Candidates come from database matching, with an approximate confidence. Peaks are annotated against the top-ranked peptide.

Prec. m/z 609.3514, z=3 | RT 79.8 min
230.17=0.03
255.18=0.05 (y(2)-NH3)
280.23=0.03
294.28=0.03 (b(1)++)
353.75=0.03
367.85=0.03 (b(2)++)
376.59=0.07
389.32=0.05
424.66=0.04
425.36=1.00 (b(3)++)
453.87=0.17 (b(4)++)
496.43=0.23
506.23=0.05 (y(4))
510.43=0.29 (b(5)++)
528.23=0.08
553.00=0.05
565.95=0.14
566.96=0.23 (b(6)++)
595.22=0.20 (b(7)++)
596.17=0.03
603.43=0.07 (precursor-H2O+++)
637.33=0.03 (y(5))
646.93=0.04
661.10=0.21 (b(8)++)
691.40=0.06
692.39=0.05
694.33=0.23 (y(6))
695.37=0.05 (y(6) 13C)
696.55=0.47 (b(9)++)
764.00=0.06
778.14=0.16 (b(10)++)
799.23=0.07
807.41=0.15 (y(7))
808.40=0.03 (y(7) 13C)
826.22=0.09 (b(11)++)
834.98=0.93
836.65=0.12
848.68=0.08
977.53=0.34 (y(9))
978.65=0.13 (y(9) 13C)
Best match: [TMT6plex]-K[TMT6plex]FDGILGMAYPR (confidence 99%)
Molecular formula: C79[13C]8H138N18[15N]2O20S
Calculated mass: 1825.0326 Da
Intensity explained: 65%
Bonds covered: 11 of 11
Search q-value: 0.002
Protein: Cathepsin D (CTSD, P07339)
Position in protein: 194-205
Organism: Homo sapiens
Observed mass: 1825.032 Da
Specificity: one end was not made by the enzyme

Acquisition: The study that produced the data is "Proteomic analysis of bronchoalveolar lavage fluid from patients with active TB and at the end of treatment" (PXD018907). The material is from Homo sapiens. BALF supernatant filtered, concentrated, albumin/IgG depleted, acetone precipitated, FASP trypsin digestion, TMT 10-plex labelling, pooled, C18 StageTip high-pH fractionation (10 fractions); nanoLC C18, Orbitrap Fusion Lumos, positive DDA SPS-MS3. Sample details: material: bronchoalveolar lavage fluid supernatant; mixed groups: active TB pretreatment and end of treatment in one TMT set; extract: albumin and IgG depleted, C18 StageTip fractionated peptides; fraction: fraction 9. The proteins were cleaved with trypsin. Fragmentation was carried out by CID, with Orbitrap Fusion Lumos as the instrument. Fragment m/z values are accurate only to about 0.5.